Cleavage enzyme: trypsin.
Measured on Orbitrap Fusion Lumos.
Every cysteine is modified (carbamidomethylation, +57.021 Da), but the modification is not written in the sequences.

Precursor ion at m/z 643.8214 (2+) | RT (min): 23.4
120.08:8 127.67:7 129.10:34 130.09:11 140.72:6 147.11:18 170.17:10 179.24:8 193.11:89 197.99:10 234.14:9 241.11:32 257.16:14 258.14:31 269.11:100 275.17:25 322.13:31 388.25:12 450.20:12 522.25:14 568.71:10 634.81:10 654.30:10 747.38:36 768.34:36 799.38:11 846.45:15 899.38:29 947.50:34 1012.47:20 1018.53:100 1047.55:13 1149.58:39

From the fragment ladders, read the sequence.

Taking the precursor at m/z 643.8214 with its charge of 2+, we get a neutral mass of 1285.628 Da.

Start at 19.018 (water plus a proton) and follow the y series from the C-terminus:
y1 147.11: +128.09 = K
y2 275.17: +128.06 = Q
y3 388.25: +113.08 = L/I
y? 747.38: +359.13 = a gap that this step does not resolve
y? 846.45: +99.07 = V
y? 947.50: +101.05 = T
y? 1018.53: +71.03 = A
y? 1149.58: +131.05 = M
The whole peptide (MH+) lies 137.06 above the last y ion, matching H

b series, N-terminal end first, starting from the mass of a proton (1.007):
b2 269.11: +268.10 = tentatively H + M, order unknown
b? 654.30: +385.19 = a gap that this step does not resolve
b? 768.34: +114.04 = N
b? 899.38: +131.04 = M
b? 1012.47: +113.09 = L/I
Whole peptide (MH+, less water) minus the last b ion: 256.15 = tentatively K + Q, order unknown

Joining the ladders at b 654.30 and y 747.38: 114.04 = perhaps N, or G + G

These steps get as far as HMATV{114.04}NMLQK, leaving the gaps open. Read L as L or I.

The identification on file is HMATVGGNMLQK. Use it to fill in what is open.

The gap of 114.04 is GG, calculated 114.043.
Whole peptide: calculated 1285.627 Da, measured 1285.628.

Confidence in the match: 99%
What each peak is:
  129.10 y1-H2O
  130.09 y1-NH3
  147.11 y1
  241.11 a2
  257.16 y2-H2O
  258.14 y2-NH3
  269.11 b2
  275.17 y2
  322.13 b3-H2O
  388.25 y3
  450.20 b9 2+
  522.25 b5-H2O
  634.81 prec-H2O 2+
  654.30 b7
  747.38 y7
  768.34 b8
  846.45 y8
  899.38 b9
  947.50 y9
  1012.47 b10
  1018.53 y10
  1149.58 y11